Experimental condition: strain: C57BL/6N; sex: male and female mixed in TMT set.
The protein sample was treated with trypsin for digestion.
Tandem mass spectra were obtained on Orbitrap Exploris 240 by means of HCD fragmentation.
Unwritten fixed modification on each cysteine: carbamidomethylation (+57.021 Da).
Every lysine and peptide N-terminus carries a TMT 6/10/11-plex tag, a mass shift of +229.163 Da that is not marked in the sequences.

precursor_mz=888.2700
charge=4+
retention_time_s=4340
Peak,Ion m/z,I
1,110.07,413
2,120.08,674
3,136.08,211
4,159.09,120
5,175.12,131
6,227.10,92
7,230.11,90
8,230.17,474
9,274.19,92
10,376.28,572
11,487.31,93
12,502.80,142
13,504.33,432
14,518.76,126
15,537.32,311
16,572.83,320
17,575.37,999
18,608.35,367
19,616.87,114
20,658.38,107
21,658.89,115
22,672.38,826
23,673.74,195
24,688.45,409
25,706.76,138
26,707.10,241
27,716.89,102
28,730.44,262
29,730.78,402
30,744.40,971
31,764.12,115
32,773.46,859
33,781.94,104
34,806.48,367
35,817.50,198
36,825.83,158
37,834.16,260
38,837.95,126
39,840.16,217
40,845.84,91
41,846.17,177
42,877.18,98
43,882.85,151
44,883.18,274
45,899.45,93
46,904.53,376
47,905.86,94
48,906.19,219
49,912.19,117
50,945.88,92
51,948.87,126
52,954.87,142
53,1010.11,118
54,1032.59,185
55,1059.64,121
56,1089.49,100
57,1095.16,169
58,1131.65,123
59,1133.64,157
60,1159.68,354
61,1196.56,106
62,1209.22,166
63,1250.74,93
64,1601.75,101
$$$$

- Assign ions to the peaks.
  376.28	y1 +K
504.33	y2 +Q
575.37	y3 +A
688.45	y4 +I
817.50	y5 +E
904.53	y6 +S
1032.59	y7 +Q
1133.64	y8 +T
716.89	y11²⁺ +AEV
1010.11	b11²⁺
673.74	b11³⁺
1059.64	b12²⁺ +V
706.76	b12³⁺
1095.16	b13²⁺ +A
730.44	b13³⁺
1159.68	b14²⁺ +E
773.46	b14³⁺
1209.22	b15²⁺ +V
806.48	b15³⁺
840.16	b16³⁺ +T
882.85	b17³⁺ +Q
954.87	b19³⁺ +SE
487.31	y2-NH3
1250.74	b16-H2O²⁺
230.11	TQ internal
120.08	imm F
230.17	cleaved tag
707.10	b12³⁺ M+1
730.78	b13³⁺ M+1
883.18	b17³⁺ M+1

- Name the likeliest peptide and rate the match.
  LFEKLESEKLNVAEVTQSEIAQK
Chance of being right: 0.99

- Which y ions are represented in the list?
  y1, y2, y3, y4, y5, y6, y7, y8 and y11.

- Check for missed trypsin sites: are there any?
  2 (after K4 and K9).